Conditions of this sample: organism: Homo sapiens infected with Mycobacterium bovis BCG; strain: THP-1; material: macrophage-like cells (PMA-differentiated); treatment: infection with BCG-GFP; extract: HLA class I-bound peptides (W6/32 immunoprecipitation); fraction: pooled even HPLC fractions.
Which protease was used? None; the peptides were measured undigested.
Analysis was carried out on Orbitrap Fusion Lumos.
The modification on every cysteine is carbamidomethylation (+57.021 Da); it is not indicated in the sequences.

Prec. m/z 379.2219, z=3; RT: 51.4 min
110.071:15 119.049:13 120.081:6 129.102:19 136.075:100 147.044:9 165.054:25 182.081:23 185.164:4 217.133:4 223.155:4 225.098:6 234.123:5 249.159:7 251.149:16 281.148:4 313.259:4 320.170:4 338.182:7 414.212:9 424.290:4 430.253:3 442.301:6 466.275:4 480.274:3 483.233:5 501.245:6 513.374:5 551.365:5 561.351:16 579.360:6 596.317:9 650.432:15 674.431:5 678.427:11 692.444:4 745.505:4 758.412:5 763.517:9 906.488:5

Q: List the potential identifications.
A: YLHSIKIVY 0.99

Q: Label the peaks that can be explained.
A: 182.081 y1 | 281.148 y2 | 430.253 y7++ | 414.212 b3 | 501.245 b4 | 483.233 b4-H2O | 596.317 b5-H2O | 249.159 a2 | 223.155 internal-LH-CO | 225.098 internal-HS | 251.149 internal-LH | 320.170 internal-LHS-H2O | 338.182 internal-LHS | 442.301 internal-SIKI | 466.275 internal-HSIK | 110.071 immonium H | 136.075 immonium Y